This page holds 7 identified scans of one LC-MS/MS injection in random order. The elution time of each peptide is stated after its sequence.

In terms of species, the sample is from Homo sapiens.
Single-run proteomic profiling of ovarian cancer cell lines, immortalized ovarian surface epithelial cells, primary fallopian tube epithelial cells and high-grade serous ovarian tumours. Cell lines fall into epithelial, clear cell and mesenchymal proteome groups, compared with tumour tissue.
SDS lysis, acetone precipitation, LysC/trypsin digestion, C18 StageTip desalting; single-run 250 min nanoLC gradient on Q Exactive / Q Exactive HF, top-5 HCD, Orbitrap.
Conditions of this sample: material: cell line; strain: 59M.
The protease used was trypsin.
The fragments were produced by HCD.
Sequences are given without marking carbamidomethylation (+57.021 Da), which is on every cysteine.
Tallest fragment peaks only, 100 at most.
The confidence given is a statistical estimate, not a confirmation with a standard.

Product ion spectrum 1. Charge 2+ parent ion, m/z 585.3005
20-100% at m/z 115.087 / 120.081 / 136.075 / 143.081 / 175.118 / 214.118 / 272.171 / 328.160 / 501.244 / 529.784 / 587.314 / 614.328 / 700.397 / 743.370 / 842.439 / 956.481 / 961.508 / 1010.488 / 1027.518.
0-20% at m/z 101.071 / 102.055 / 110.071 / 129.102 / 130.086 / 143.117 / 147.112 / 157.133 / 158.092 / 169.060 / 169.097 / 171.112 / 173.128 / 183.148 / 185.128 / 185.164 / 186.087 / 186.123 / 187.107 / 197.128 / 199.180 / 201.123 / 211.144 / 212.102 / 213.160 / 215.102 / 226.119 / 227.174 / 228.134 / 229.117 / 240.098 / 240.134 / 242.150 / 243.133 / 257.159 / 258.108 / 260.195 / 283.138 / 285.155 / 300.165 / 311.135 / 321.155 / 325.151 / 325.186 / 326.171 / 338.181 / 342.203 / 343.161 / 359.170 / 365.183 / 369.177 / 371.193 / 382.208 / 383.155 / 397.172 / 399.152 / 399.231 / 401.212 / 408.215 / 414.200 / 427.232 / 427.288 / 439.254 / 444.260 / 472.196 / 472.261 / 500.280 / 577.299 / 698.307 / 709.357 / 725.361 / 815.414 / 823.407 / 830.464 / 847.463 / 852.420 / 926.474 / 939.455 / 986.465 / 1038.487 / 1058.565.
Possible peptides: {"(+43.01)-VANVELYYR": "99%"}
Assigned peaks:
mz,ion
175.118,y1
338.181,y2
501.244,y3
614.328,y4
743.370,y5
842.439,y6
956.481,y7
1027.518,y8
143.081,b1
214.118,b2
328.160,b3
427.232,b4
158.092,y1-NH3
321.155,y2-NH3
725.361,y5-H2O
939.455,y7-NH3
1010.488,y8-NH3
311.135,b3-NH3
115.087,a1
186.123,a2
300.165,a3
399.231,a4
186.087,internal AN
201.123,internal VE-CO
229.117,internal VE
243.133,internal EL
285.155,internal ANV
325.151,internal NVE-H2O
342.203,internal VEL
343.161,internal NVE
414.200,internal ANVE
102.055,E immonium
136.075,Y immonium
RT (min): 185.6

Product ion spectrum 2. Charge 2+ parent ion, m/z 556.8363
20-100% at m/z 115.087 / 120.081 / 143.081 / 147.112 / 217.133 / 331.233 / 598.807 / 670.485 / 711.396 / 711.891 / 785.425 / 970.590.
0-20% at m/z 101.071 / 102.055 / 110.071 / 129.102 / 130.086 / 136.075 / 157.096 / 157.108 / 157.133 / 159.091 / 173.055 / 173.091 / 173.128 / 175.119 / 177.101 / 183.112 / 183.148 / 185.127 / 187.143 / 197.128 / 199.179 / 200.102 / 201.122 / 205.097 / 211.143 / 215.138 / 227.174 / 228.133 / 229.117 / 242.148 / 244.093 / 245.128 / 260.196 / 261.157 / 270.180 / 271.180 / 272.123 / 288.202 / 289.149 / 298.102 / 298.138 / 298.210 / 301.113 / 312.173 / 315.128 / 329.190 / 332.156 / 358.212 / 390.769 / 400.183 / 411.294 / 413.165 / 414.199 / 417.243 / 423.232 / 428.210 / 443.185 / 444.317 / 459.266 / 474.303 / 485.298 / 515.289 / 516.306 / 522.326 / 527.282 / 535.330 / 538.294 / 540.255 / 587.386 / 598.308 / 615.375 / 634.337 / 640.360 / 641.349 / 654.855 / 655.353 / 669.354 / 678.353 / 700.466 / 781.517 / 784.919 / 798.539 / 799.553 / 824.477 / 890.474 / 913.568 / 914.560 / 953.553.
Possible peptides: {"(+43.01)-VGDQILLAIK": "99%"}
Assigned peaks:
mz,ion
147.112,y1
260.196,y2
331.233,y3
444.317,y4
670.485,y6
798.539,y7
913.568,y8
970.590,y9
143.081,b1
200.102,b2
315.128,b3
443.185,b4
669.354,b6
129.102,y1-H2O
130.086,y1-NH3
781.517,y7-NH3
115.087,a1
298.210,internal LLA
301.113,internal GDQ
411.294,internal ILLA
414.199,internal GDQI
101.071,Q immonium
RT (min): 237.4

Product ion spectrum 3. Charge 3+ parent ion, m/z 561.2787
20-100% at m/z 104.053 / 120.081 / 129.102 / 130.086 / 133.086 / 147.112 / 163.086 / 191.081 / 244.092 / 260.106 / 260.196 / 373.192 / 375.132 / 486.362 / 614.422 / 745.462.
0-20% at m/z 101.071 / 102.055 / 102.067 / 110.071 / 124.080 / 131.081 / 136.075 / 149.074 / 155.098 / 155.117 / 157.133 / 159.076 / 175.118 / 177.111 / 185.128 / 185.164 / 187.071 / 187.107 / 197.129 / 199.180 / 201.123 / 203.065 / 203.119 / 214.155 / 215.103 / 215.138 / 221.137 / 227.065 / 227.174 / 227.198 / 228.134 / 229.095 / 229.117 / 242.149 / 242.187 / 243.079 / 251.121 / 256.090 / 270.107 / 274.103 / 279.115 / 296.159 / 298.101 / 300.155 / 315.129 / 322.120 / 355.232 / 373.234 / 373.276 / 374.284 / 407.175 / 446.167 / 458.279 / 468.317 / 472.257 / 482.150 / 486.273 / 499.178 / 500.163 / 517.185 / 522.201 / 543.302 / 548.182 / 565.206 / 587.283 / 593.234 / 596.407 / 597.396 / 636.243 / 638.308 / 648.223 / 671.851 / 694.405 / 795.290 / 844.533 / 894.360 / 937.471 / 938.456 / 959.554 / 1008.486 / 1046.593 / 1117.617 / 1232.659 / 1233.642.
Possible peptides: {"(+43.01)-FMQDASDVMQLLLK": "99%"}
Assigned peaks:
mz,ion
147.112,y1
260.196,y2
373.276,y3
486.362,y4
614.422,y5
745.462,y6
373.234,y6^2
844.533,y7
959.554,y8
1046.593,y9
1117.617,y10
1232.659,y11
191.081,b1
322.120,b2
565.206,b4
636.243,b5
129.102,y1-H2O
130.086,y1-NH3
242.187,y2-H2O
597.396,y5-NH3
671.851,y12-H2O^2
548.182,b4-NH3
163.086,a1
131.081,internal AS-CO
159.076,internal AS
187.071,internal DA
187.107,internal DV-CO
199.180,internal LL-CO
203.065,internal SD
214.155,internal QL-CO
215.103,internal DV
227.174,internal LL
242.149,internal QL
244.092,internal QD
256.090,internal DAS-H2O
260.106,internal MQ
274.103,internal DAS
315.129,internal QDA
355.232,internal QLL
373.192,internal MQL
375.132,internal MQD
446.167,internal MQDA
468.317,internal QLLL
472.257,internal VMQL
486.273,internal MQLL
101.071,Q immonium
104.053,M immonium
120.081,F immonium
RT (min): 258.7

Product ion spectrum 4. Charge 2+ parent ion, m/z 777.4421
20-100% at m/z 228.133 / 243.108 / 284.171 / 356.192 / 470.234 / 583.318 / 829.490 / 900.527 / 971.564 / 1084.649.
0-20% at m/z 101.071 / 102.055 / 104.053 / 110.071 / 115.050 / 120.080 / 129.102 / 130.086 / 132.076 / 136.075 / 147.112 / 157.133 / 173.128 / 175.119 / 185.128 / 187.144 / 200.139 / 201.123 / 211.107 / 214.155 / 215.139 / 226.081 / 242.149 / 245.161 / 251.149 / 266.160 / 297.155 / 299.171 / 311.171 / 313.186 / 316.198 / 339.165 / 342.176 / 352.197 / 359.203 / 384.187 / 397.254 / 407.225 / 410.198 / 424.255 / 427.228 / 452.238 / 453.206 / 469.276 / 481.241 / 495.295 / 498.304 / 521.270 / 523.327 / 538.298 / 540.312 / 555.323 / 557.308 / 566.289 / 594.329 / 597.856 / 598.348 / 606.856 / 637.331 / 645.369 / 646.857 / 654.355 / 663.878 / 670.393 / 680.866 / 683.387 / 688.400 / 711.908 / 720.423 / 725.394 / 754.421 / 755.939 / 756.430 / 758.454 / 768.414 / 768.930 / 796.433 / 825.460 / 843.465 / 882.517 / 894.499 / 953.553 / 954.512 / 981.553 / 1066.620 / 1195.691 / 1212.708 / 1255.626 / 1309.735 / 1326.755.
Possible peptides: {"(+43.01)-AINQIAAALFTIHK": "99%"}
Assigned peaks:
mz,ion
147.112,y1
284.171,y2
397.254,y3
498.304,y4
645.369,y5
758.454,y6
829.490,y7
900.527,y8
971.564,y9
1084.649,y10
1212.708,y11
606.856,y11^2
1326.755,y12
663.878,y12^2
720.423,y13^2
115.050,b1
228.133,b2
342.176,b3
470.234,b4
583.318,b5
654.355,b6
725.394,b7
796.433,b8
129.102,y1-H2O
130.086,y1-NH3
266.160,y2-H2O
882.517,y8-H2O
953.553,y9-H2O
1195.691,y11-NH3
597.856,y11-H2O^2
598.348,y11-NH3^2
711.908,y13-NH3^2
453.206,b4-NH3
566.289,b5-NH3
637.331,b6-NH3
200.139,a2
555.323,a5
768.930,precursor-NH3^2
157.133,internal IA-CO
185.128,internal IA
187.144,internal TI-CO
214.155,internal QI-CO
215.139,internal TI
242.149,internal QI
243.108,internal NQ
251.149,internal IH
313.186,internal QIA
352.197,internal TIH
356.192,internal INQ
427.228,internal NQIA
469.276,internal INQI
101.071,Q immonium
110.071,H immonium
120.080,F immonium
RT (min): 249.0

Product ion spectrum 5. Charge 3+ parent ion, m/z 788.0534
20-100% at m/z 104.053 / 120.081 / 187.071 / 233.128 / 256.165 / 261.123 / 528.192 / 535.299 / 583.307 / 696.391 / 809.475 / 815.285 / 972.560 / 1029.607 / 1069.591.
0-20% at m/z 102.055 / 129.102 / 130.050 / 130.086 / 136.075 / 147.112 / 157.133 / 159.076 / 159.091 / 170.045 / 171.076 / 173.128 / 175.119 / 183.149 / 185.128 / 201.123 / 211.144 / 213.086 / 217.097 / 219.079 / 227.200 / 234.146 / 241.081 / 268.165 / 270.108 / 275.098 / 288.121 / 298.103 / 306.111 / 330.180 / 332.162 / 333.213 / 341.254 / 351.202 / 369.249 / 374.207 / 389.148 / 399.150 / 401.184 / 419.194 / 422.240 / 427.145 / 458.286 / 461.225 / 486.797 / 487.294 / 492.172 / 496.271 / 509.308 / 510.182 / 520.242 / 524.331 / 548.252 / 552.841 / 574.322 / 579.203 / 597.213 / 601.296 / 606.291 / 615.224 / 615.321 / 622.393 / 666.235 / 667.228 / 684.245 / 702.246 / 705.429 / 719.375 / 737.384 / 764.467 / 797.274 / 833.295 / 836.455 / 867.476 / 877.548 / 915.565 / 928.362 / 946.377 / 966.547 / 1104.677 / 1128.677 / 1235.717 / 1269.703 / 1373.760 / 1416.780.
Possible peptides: {"(-17.03)-QEGETSSMIFSIPYIISYVSK": "99%"}
Assigned peaks:
mz,ion
147.112,y1
234.146,y2
333.213,y3
496.271,y4
583.307,y5
696.391,y6
809.475,y7
1069.591,y9
535.299,y9^2
1269.703,y11
1416.780,y12
241.081,b2
298.103,b3
427.145,b4
528.192,b5
615.224,b6
833.295,b8
946.377,b9
129.102,y1-H2O
130.086,y1-NH3
510.182,b5-H2O
597.213,b6-H2O
684.245,b7-H2O
815.285,b8-H2O
928.362,b9-H2O
213.086,a2
270.108,a3
399.150,a4
159.076,internal EG-CO
173.128,internal SI-CO
183.149,internal IP-CO
187.071,internal EG
201.123,internal SI
211.144,internal IP
219.079,internal SM
233.128,internal PY-CO
261.123,internal PY
306.111,internal SSM
332.162,internal SMI
374.207,internal IPY
419.194,internal SSMI
487.294,internal IPYI
574.322,internal PYIIS
737.384,internal PYIISY
102.055,E immonium
104.053,M immonium
120.081,F immonium
136.075,Y immonium
RT (min): 256.0

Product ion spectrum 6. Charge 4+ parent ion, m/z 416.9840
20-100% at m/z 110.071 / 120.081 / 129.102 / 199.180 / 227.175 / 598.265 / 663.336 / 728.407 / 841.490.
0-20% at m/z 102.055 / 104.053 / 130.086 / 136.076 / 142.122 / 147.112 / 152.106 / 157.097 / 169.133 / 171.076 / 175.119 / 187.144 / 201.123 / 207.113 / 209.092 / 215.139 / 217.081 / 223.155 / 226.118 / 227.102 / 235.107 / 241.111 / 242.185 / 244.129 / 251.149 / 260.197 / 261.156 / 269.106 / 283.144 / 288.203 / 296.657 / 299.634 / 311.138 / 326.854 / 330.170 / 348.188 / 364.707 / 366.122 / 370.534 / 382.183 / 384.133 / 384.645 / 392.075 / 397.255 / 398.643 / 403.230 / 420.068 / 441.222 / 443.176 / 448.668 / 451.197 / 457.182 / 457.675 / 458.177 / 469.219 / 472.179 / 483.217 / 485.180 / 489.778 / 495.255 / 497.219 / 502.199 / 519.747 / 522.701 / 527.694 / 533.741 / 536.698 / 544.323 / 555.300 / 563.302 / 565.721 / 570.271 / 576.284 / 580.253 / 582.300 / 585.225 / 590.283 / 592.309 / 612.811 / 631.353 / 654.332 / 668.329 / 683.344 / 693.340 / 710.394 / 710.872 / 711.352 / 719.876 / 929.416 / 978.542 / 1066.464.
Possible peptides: {"ILLTDMHLPSFHLK": "99%"}
Assigned peaks:
mz,ion
147.112,y1
260.197,y2
397.255,y3
544.323,y4
631.353,y5
728.407,y6
364.707,y6^2
841.490,y7
978.542,y8
489.778,y8^2
326.854,y8^3
555.300,y9^2
370.534,y9^3
612.811,y10^2
663.336,y11^2
719.876,y12^2
227.175,b2
129.102,y1-H2O
130.086,y1-NH3
242.185,y2-H2O
710.394,y6-H2O
654.332,y11-H2O^2
710.872,y12-H2O^2
199.180,a2
187.144,internal LT-CO
207.113,internal SF-CO
215.139,internal LT
217.081,internal TD
223.155,internal HL-CO
235.107,internal SF
241.111,internal MH-CO
251.149,internal HL
269.106,internal MH
384.133,internal DMH
469.219,internal PSFH
485.180,internal TDMH
497.219,internal DMHL
582.300,internal PSFHL
104.053,M immonium
110.071,H immonium
120.081,F immonium
RT (min): 212.6

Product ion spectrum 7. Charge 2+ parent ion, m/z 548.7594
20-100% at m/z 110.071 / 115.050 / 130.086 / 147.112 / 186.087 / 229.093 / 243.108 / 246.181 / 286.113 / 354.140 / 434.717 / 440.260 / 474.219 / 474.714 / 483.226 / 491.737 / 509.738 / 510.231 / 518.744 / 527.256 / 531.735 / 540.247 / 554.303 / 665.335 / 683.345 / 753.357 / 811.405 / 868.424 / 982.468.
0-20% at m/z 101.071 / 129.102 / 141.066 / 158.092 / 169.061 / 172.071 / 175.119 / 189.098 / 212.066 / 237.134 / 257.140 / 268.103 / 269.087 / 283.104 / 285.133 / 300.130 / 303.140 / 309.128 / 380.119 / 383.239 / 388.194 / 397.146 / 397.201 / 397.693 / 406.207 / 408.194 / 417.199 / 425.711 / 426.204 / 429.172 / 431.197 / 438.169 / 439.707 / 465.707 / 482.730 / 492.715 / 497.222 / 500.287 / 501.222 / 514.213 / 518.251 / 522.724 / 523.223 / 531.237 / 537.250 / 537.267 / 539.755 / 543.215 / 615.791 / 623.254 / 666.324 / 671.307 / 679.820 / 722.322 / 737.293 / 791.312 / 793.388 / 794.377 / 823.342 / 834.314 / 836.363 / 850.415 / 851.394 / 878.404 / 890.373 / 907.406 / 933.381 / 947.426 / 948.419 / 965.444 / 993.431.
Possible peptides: {"(+43.01)-ANGQENGHVK": "99%"}
Assigned peaks:
mz,ion
147.112,y1
246.181,y2
383.239,y3
440.260,y4
554.303,y5
683.345,y6
811.405,y7
406.207,y7^2
868.424,y8
434.717,y8^2
982.468,y9
491.737,y9^2
115.050,b1
229.093,b2
286.113,b3
543.215,b5
129.102,y1-H2O
130.086,y1-NH3
665.335,y6-H2O
666.324,y6-NH3
793.388,y7-H2O
794.377,y7-NH3
397.201,y7-H2O^2
397.693,y7-NH3^2
850.415,y8-H2O
851.394,y8-NH3
425.711,y8-H2O^2
426.204,y8-NH3^2
965.444,y9-NH3
482.730,y9-H2O^2
483.226,y9-NH3^2
212.066,b2-NH3
268.103,b3-H2O
269.087,b3-NH3
397.146,b4-NH3
834.314,b8-NH3
933.381,b9-NH3
539.755,precursor-H2O^2
540.247,precursor-NH3^2
158.092,internal GQ-CO
172.071,internal NG
186.087,internal GQ
237.134,internal HV
300.130,internal NGQ
309.128,internal NGH
429.172,internal NGQE
438.169,internal ENGH
101.071,Q immonium
110.071,H immonium
RT (min): 17.0